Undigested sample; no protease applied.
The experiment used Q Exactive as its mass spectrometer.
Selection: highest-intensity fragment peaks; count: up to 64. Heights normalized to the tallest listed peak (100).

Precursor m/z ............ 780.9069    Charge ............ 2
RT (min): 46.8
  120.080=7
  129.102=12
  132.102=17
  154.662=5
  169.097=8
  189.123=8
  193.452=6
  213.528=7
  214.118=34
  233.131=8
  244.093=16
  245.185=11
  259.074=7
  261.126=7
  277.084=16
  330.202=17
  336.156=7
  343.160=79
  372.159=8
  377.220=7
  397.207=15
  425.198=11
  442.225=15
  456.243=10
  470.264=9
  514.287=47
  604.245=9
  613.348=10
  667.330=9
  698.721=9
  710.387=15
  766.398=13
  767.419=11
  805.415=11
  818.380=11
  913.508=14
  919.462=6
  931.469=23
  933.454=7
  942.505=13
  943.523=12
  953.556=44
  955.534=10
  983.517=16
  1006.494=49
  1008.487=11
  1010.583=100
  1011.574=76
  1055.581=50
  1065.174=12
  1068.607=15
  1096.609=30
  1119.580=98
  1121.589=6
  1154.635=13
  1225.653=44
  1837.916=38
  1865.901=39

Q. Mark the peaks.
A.
m/z 189.123: y2 +LG
m/z 336.156: y3 +M[Oxidation]
m/z 805.415: y7
m/z 919.462: y8 +N
m/z 1006.494: y9 +S
m/z 1119.580: y10 +I
m/z 214.118: b2 +VN
m/z 343.160: b3 +E
m/z 442.225: b4 +V
m/z 983.517: b9
m/z 1096.609: b10 +I
m/z 1225.653: b11 +E
m/z 514.287: y5-CH4SO
m/z 1055.581: y10-CH4SO
m/z 425.198: b4-NH3
m/z 955.534: a9
m/z 1068.607: a10
m/z 456.243: internal NEVI

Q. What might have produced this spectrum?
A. VNEVISNRAIEM[Oxidation]LG
Certainty: firm, 99%